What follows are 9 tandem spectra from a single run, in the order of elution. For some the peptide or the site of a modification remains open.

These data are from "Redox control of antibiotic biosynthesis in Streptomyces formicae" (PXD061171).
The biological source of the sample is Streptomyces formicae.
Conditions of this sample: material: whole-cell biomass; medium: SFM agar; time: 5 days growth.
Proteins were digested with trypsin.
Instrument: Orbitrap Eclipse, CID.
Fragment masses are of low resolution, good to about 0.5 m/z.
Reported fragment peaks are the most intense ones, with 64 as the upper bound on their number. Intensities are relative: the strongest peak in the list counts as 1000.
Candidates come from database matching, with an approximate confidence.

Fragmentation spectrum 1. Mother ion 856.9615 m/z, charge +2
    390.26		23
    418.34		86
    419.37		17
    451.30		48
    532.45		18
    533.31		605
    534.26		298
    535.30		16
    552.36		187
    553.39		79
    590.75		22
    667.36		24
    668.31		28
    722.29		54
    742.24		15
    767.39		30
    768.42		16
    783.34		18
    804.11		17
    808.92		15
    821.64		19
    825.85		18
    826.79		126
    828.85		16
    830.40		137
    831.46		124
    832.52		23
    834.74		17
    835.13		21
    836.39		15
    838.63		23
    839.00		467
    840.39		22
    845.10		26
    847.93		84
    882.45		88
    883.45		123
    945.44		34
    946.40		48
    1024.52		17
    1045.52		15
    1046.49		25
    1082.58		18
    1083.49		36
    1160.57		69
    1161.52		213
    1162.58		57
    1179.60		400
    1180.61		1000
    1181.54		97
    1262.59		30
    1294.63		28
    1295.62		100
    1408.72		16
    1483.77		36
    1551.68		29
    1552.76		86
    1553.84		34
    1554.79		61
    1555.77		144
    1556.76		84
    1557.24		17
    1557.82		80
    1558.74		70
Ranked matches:
* [TMTpro]-IDPHDYDTK[TMTpro] via the M+1 peak [0.99]
Mods: a TMTpro tag on the N-terminus and a TMTpro tag on K9
Cleavages seen: 7 of 8
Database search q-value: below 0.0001
Ions assigned: 390.26 (a(1)+), 418.34 (b(1)+), 419.37 (b(1)+ M+1), 451.30 (y(1)+), 533.31 (b(2)+), 552.36 (y(2)+), 553.39 (y(2)+ M+1), 667.36 (y(3)+), 767.39 (b(4)+), 768.42 (b(4)+ M+1), 830.40 (y(4)+), 882.45 (b(5)+), 945.44 (y(5)+), 1045.52 (b(6)+), 1160.57 (b(7)+), 1161.52 (y(7)-H2O+), 1179.60 (y(7)+), 1294.63 (y(8)+)

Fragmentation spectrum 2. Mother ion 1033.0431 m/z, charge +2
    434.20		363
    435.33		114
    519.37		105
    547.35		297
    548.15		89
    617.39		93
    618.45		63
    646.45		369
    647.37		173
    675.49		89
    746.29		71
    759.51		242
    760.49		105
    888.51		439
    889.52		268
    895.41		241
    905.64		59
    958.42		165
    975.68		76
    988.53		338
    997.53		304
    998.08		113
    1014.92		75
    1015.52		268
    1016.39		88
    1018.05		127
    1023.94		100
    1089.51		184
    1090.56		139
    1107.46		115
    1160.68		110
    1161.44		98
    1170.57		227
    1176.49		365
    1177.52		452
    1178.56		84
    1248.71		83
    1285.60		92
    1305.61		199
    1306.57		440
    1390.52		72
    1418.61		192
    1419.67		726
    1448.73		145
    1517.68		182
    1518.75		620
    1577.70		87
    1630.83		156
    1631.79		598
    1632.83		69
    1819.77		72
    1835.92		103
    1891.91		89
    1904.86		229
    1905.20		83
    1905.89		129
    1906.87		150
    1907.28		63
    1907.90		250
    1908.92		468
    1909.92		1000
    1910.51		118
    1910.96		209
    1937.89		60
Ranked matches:
* [TMTpro]-LIDIEMLADNDGRER via the M+1 peak [0.40]
Ions assigned: 646.45 (b(3)+), 647.37 (b(3)+ M+1), 746.29 (y(6)+), 759.51 (b(4)+), 760.49 (b(4)+ M+1), 888.51 (b(5)+), 889.52 (b(5)+ M+1), 1176.49 (y(10)+), 1305.61 (y(11)+), 1418.61 (y(12)+)

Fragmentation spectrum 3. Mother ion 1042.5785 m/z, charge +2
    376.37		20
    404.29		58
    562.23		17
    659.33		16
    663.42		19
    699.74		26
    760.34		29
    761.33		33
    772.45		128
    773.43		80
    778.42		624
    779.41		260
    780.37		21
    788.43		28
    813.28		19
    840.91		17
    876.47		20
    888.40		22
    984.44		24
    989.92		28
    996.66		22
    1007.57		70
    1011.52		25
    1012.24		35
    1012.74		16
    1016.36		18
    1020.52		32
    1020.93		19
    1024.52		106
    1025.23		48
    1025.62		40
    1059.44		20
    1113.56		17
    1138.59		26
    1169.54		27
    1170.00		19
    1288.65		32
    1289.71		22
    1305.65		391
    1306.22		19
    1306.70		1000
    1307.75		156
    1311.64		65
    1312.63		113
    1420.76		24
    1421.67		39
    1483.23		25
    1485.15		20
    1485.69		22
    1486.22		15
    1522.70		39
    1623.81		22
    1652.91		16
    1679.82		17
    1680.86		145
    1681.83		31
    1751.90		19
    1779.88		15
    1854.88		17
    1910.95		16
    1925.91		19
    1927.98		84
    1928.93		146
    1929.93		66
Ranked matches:
* [TMTpro]-VGTTDPALHDLN[Deamidated]LVTGR [0.90]
Mods: a TMTpro tag on the N-terminus and deamidation on N12
Cleavages seen: 9 of 16
Ions assigned: 376.37 (a(1)+), 404.29 (b(1)+), 663.42 (b(4)+), 760.34 (b(5)-H2O+), 773.43 (y(7)+), 778.42 (b(5)+), 779.41 (b(5)+ M+1), 888.40 (y(8)+), 1007.57 (y(9)-H2O+), 1138.59 (y(10)+), 1288.65 (y(12)-H2O+), 1306.70 (y(12)+), 1307.75 (y(12)+ M+1), 1311.64 (b(10)+), 1421.67 (y(13)+), 1623.81 (y(15)+), 1652.91 (b(13)+), 1680.86 (y(16)+), 1681.83 (y(16)+ M+1), 1751.90 (b(14)+)

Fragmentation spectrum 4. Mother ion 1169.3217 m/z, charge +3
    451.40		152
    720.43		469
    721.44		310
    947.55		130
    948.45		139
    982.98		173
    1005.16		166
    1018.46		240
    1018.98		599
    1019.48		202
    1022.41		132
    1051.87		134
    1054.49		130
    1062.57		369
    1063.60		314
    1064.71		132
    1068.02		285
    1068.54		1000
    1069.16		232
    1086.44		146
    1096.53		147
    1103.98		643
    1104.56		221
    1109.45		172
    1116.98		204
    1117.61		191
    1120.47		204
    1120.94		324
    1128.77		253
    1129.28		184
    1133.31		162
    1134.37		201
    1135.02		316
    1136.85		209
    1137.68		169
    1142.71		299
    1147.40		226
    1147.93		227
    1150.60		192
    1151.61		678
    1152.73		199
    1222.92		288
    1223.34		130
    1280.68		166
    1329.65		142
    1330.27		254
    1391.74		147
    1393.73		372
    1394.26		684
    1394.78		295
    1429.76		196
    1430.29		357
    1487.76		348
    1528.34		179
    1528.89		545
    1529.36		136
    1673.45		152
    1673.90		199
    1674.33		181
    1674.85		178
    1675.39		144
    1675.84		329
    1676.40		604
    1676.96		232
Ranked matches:
* [TMTpro]-LDDTVVDSGPTLIGQ[Deamidated]IWTHK[TMTpro]PGDK[TMTpro] [0.55]
Ions assigned: 451.40 (y(1)+), 720.43 (y(4)+), 947.55 (b(6)+), 1051.87 (y(13)++), 1062.57 (b(7)+), 1063.60 (b(7)+ M+1), 1109.45 (b(18)++), 1150.60 (y(15)++), 1222.92 (y(17)++), 1280.68 (y(18)++), 1329.65 (y(19)++), 1394.26 (b(20)++), 1430.29 (y(21)++), 1487.76 (y(22)++), 1528.34 (b(23)++)

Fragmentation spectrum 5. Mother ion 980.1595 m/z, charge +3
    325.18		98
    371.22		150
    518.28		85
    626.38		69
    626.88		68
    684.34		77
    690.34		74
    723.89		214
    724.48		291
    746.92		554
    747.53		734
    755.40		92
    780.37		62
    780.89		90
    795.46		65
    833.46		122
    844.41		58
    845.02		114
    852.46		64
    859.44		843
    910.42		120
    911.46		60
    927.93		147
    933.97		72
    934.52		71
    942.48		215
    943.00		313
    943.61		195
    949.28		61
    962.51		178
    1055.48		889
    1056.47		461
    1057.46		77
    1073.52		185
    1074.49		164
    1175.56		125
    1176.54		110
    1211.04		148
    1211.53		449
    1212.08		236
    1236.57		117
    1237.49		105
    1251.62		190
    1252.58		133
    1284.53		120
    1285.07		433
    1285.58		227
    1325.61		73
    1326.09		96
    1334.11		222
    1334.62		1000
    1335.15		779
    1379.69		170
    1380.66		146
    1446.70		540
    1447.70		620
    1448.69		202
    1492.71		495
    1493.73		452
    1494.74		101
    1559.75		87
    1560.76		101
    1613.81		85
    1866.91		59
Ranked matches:
* [TMTpro]-TYDAN[Deamidated]GQPVQLPLYYDNYFVPR [0.95]
Mods: a TMTpro tag on the N-terminus and deamidation on N5
Cleavages seen: 13 of 21
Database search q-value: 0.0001
Ions assigned: 371.22 (y(3)+), 518.28 (y(4)+), 626.38 (b(9)++), 684.34 (b(3)+), 690.34 (b(10)++), 723.89 (y(11)++), 746.92 (b(11)++), 755.40 (b(4)+), 780.89 (y(12)++), 795.46 (y(6)+), 844.41 (y(13)++), 910.42 (y(7)+), 911.46 (y(7)+ M+1), 942.48 (y(15)++), 1055.48 (b(7)+), 1056.47 (b(7)+ M+1), 1073.52 (y(8)+), 1211.53 (b(18)++), 1236.57 (y(9)+), 1237.49 (y(9)+ M+1), 1251.62 (b(9)+), 1252.58 (b(9)+ M+1), 1285.07 (b(19)++), 1334.62 (b(20)++), 1379.69 (b(10)+), 1380.66 (b(10)+ M+1), 1446.70 (y(11)+), 1492.71 (b(11)+), 1493.73 (b(11)+ M+1), 1559.75 (y(12)+), 1560.76 (y(12)+ M+1), 1866.91 (y(15)-NH3+)

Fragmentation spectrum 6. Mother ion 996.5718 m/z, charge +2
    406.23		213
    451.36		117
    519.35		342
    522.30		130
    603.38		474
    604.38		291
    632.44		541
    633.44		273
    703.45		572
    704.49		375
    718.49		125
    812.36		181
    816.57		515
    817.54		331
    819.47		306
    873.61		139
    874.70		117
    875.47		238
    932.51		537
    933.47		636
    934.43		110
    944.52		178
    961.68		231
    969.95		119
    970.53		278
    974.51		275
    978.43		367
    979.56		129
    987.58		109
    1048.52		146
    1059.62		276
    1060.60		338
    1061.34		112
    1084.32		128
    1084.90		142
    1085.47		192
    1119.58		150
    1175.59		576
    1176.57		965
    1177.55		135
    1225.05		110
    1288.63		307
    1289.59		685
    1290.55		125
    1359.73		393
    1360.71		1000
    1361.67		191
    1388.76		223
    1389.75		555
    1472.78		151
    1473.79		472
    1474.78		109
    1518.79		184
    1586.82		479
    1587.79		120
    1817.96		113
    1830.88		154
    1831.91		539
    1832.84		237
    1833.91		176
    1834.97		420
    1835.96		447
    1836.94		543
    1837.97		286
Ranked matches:
* [TMTpro]-TLLALGADTLDETVVR via the M+1 peak [0.99]
Mods: a TMTpro tag on the N-terminus
Cleavages seen: 10 of 15
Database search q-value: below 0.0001
Ions assigned: 406.23 (b(1)+), 519.35 (b(2)+), 603.38 (y(5)+), 632.44 (b(3)+), 633.44 (b(3)+ M+1), 703.45 (b(4)+), 718.49 (y(6)+), 816.57 (b(5)+), 817.54 (b(5)+ M+1), 873.61 (b(6)+), 932.51 (y(8)+), 944.52 (b(7)+), 1059.62 (b(8)+), 1175.59 (y(11)+), 1288.63 (y(12)+), 1359.73 (y(13)+), 1388.76 (b(11)+), 1472.78 (y(14)+)

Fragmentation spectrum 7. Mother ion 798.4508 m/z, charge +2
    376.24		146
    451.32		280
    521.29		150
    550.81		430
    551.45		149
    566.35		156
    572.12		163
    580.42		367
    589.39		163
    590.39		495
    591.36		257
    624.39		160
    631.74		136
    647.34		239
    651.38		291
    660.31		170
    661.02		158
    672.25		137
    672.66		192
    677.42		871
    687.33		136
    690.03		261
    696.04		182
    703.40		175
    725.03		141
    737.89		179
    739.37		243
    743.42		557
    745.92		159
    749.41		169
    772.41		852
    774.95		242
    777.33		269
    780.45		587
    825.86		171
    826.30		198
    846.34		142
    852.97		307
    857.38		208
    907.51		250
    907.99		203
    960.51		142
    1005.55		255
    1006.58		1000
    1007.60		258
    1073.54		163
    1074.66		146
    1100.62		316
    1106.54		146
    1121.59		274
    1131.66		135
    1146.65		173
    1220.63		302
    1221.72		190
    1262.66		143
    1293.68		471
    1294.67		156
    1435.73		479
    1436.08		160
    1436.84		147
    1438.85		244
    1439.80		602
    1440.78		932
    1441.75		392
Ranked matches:
* [TMTpro]-AVDLFGVVWER via the M+1 peak [0.30]
* [TMTpro]-AVDEILAELYR [0.05]
Ions assigned (first sequence): 376.24 (b(1)+), 589.39 (y(4)+), 590.39 (b(3)+), 591.36 (b(3)+ M+1), 703.40 (b(4)+), 907.51 (b(6)+), 1005.55 (y(8)+), 1006.58 (b(7)+), 1007.60 (b(7)+ M+1)

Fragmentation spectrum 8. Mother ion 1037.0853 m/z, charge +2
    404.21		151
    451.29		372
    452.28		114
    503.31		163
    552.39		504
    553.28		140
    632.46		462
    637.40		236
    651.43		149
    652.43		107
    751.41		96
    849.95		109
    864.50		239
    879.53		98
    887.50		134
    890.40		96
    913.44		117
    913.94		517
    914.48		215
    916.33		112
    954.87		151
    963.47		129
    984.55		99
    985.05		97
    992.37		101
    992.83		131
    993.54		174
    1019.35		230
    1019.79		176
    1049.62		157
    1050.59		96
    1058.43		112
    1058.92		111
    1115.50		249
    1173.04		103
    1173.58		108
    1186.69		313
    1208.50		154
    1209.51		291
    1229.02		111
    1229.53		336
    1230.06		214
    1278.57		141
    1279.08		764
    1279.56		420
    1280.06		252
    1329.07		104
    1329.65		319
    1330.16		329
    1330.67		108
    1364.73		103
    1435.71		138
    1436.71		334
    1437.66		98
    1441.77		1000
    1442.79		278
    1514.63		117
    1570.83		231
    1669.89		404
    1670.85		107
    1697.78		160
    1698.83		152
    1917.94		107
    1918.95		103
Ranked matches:
* [TMTpro]-FQRGASVASTVAFLASR via the M+1 peak [0.35]
Ions assigned: 552.39 (a(2)+), 864.50 (y(8)+ or b(5)+), 1208.50 (y(12)+ or b(9)+), 1279.56 (y(13)+)

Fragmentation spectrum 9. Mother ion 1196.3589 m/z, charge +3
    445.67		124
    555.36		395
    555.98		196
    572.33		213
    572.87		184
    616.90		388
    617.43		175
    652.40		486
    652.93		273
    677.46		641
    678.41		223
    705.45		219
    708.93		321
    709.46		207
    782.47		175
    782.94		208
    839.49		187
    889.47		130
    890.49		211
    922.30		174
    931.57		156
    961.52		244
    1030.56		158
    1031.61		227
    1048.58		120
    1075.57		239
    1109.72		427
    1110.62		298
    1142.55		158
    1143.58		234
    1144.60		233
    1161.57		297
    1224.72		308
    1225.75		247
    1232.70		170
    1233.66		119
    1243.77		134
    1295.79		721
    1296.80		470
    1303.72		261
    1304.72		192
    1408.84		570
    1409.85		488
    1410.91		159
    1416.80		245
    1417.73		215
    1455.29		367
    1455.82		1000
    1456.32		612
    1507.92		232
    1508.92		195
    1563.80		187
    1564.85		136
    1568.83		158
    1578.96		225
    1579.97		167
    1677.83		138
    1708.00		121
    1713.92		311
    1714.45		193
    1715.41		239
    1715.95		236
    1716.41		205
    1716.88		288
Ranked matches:
* [TMTpro]-SALQ[Deamidated]NAASIAALFLTTEAVIADK[TMTpro]PEK[TMTpro] via the M+1 peak [0.55]
* [TMTpro]-SALQN[Deamidated]AASIAALFLTTEAVIADK[TMTpro]PEK[TMTpro] via the M+1 peak [0.35]
Ions assigned (first sequence): 555.36 (y(4)++), 616.90 (b(10)++), 652.40 (b(11)++), 677.46 (y(3)+), 678.41 (y(3)+ M+1), 705.45 (b(4)+), 708.93 (b(12)++), 782.94 (b(13)++), 889.47 (b(15)++), 890.49 (b(6)+), 961.52 (b(7)+), 1030.56 (b(8)-H2O+), 1048.58 (b(8)+), 1109.72 (y(4)+), 1110.62 (y(4)+ M+1), 1142.55 (y(15)++), 1143.58 (b(9)-H2O+), 1161.57 (b(9)+), 1224.72 (y(5)+), 1225.75 (y(5)+ M+1), 1232.70 (b(10)+), 1233.66 (b(10)+ M+1), 1295.79 (y(6)+), 1296.80 (y(6)+ M+1), 1303.72 (b(11)+), 1304.72 (b(11)+ M+1), 1408.84 (y(7)+), 1409.85 (y(7)+ M+1), 1416.80 (b(12)+), 1417.73 (b(12)+ M+1), 1455.82 (b(23)++), 1507.92 (y(8)+), 1508.92 (y(8)+ M+1), 1563.80 (b(13)+), 1564.85 (b(13)+ M+1), 1568.83 (b(25)++), 1578.96 (y(9)+), 1579.97 (y(9)+ M+1), 1708.00 (y(10)+)